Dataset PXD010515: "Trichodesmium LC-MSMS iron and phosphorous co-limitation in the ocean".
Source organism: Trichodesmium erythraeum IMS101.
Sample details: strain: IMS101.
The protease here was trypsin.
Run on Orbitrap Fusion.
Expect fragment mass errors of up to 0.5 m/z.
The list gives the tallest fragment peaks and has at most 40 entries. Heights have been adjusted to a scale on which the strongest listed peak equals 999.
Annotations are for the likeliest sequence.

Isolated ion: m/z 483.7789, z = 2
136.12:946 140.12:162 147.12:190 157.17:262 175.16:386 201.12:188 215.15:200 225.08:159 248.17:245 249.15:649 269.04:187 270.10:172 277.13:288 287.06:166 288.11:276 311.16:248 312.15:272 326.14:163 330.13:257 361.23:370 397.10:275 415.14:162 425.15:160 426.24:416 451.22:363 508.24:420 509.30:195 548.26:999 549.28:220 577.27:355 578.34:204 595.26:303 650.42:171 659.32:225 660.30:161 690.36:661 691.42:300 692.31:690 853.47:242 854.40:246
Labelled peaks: imm(Y) at 136.12 | y(6) at 690.36 | a(2) at 249.15 | y(3) at 361.23 | y(5) at 577.27 | y(6) M+1 at 691.42 | b(2) at 277.13 | y(2) at 248.17 | y(7) at 853.47 | y(1) at 147.12
Potential peptides:
1. LYLSELTK, probability 0.99
PTMs: none
Chemical formula: C45H75N9O14
Share of listed intensity explained: 34%
Backbone bonds with an ion: 6 of 7
Source protein: Transcription-repair-coupling factor (mfd, Q114Y2)
Neutral mass: 965.543 Da